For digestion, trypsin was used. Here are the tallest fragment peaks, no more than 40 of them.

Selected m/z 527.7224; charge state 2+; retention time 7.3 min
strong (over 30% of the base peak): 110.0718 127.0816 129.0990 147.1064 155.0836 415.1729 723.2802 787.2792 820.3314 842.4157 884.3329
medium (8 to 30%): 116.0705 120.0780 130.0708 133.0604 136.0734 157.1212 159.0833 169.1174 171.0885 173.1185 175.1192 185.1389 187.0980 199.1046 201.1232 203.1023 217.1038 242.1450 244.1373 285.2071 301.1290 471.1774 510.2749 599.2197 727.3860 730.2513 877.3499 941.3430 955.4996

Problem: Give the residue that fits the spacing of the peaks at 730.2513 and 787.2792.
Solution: The peaks are 57.0279 apart, matching glycine (G) with residue mass 57.0215.

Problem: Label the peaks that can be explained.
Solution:
* 599.2197 = y5
* 730.2513 = y6
* 787.2792 = y7
* 884.3329 = y8
* 941.3430 = y9
* 471.1774 = y9 2+
* 723.2802 = y7-CH4SO
* 820.3314 = y8-CH4SO
* 877.3499 = y9-CH4SO

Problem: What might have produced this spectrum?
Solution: LGPGMSDM(+15.99)CK
Confidence: almost certain, 98%
Lower-ranked matches: nothing close

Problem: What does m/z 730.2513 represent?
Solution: The ion y6 gives the peak at m/z 730.2513; it corresponds to the last 6 residues (MSDMCK), charge 1+.

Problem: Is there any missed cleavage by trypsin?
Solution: No missed sites.

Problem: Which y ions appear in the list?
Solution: y5, y6, y7, y8 and y9.

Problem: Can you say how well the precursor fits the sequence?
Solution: The computed m/z is 527.7219; the error is therefore +0.9 ppm.